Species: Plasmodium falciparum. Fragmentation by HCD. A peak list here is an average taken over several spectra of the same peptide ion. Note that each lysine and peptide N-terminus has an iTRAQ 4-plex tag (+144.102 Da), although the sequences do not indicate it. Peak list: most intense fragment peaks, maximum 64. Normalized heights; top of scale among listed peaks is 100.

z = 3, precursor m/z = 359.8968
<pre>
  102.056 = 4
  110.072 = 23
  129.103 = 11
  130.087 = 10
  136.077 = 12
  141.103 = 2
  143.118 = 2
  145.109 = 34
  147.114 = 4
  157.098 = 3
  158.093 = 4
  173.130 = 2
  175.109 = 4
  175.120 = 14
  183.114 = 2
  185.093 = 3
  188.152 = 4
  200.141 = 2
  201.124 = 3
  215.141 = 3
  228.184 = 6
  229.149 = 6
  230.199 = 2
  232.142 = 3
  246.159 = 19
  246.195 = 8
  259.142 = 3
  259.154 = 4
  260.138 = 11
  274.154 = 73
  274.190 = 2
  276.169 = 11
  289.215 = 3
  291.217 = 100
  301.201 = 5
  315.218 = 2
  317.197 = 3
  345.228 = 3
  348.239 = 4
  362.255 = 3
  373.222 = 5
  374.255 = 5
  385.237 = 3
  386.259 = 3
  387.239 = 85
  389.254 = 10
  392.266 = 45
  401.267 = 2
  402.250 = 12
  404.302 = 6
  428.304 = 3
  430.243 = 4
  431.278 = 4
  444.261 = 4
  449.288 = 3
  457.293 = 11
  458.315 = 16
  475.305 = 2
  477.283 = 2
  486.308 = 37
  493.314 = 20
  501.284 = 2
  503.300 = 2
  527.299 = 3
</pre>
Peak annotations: 291.217 (y1 +K) | 392.266 (y2 +T) | 493.314 (y3 +T) | 274.154 (b1 +E) | 387.239 (b2 +L) | 486.308 (b3 +V) | 274.190 (y1-NH3) | 374.255 (y2-H2O) | 475.305 (y3-H2O) | 246.159 (a1) | 458.315 (a3) | 173.130 (VT-CO internal) | 183.114 (VT-H2O internal) | 201.124 (VT internal) | 102.056 (imm. E) | 145.109 (tag ion)
First choice: ELVVTTK (confidence 0.99)
Elemental formula: C43[13C]6H88N10[15N]2O14
Calculated monoisotopic mass: 1076.6685 Da
Share of listed intensity explained: 64%
Order not shown by the fragments: none